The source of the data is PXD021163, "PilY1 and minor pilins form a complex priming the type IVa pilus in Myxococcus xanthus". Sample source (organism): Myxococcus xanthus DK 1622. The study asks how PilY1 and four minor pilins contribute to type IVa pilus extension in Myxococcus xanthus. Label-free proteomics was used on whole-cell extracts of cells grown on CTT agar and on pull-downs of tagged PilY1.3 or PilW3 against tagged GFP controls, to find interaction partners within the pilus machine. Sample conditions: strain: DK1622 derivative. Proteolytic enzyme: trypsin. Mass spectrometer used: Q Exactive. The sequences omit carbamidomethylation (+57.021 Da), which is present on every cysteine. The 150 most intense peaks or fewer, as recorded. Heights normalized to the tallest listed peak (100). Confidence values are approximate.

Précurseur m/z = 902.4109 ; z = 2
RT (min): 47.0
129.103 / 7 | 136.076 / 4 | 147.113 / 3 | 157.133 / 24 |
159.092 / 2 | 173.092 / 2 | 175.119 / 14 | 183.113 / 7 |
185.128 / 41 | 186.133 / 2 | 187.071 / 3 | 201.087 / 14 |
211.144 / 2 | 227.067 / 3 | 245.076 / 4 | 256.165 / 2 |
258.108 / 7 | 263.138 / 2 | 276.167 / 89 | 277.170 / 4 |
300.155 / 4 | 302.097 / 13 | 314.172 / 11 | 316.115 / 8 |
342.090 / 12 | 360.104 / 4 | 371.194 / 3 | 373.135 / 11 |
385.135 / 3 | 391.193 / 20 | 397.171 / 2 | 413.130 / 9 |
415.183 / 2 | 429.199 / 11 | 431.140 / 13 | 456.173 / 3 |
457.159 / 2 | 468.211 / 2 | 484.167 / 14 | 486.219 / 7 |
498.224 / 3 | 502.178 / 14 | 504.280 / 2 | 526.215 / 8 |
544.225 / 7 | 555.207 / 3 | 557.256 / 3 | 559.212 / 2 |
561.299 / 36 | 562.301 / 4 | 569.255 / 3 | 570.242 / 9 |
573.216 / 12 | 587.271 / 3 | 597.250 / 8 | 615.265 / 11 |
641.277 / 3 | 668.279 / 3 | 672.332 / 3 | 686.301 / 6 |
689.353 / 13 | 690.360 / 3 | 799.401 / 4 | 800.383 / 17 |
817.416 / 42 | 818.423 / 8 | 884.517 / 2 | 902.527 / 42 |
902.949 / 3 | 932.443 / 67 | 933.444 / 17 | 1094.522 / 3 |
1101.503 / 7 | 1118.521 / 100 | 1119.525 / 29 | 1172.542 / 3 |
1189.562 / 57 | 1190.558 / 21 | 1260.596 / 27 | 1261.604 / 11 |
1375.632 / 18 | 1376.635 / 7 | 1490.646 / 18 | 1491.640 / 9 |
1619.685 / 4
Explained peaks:
157.133,a2
159.092,immonium W
173.092,int(AE-CO)
175.119,y1
185.128,b2
186.133,b2 13C
187.071,int(DA)
201.087,int(AE)
227.067,int(ED-H2O)
245.076,int(ED)
258.108,int(DAA)
276.167,y2
277.170,y2 13C
302.097,int(DDA)
314.172,b3
316.115,int(AED)
342.090,int(EDD-H2O)
360.104,int(EDD)
373.135,int(DDAA)
391.193,y3
429.199,b4
431.140,int(AEDD)
504.280,y4
526.215,b5-H2O
544.225,b5
561.299,y5
562.301,y5 13C
587.271,a6
597.250,b6-H2O
615.265,b6
672.332,y6-NH3
686.301,b7
689.353,y6
690.360,y6 13C
799.401,y7-H2O
800.383,y7-NH3
817.416,y7
818.423,y7 13C
932.443,y8
933.444,y8 13C
1101.503,y9-NH3
1118.521,y9
1119.525,y9 13C
1172.542,y10-NH3
1189.562,y10
1190.558,y10 13C
1260.596,y11
1261.604,y11 13C
1375.632,y12
1376.635,y12 13C
1490.646,y13
1491.640,y13 13C
1619.685,y14
Top candidate: LAEDDAAWDQQGLDTR
Chance of being right: 99%
Modifications: none; Precursor error: +0.1 ppm; Explained intensity: 83%; Backbone bonds with an ion: 14 of 15; Order not fixed by the main ion series: L1-A2